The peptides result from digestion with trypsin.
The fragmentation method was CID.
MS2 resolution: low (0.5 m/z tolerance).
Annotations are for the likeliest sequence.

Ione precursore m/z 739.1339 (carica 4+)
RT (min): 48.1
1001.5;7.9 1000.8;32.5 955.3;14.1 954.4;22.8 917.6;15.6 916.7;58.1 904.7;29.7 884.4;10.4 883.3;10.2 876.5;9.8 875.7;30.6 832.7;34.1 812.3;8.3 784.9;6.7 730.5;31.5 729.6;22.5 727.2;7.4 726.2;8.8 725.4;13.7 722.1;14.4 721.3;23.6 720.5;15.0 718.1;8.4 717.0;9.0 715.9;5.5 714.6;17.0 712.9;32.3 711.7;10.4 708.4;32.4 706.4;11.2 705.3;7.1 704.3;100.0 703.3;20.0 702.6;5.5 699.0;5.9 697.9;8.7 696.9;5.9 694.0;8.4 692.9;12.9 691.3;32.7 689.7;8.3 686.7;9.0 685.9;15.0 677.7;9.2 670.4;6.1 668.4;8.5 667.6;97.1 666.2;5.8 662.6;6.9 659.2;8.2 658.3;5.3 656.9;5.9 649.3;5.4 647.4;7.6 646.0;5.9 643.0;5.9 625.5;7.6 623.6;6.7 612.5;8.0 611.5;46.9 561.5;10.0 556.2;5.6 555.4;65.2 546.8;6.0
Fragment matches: y22+++ at 667.6 | y18+++ at 555.4 | y20++ at 916.7 | y20+++ at 611.5 | y18++ at 832.7 | y23+++ at 691.3 | y22++ at 1000.8 | y29+++ at 875.7 | b10 at 954.4 | b10 13C at 955.3 | b9 at 883.3 | b8 at 812.3 | b6 at 670.4
What it could be:
1. [Acetyl]-AESPENAAAAPAPAPPAAAAPAPAPKPSPPAR, tentative, 45%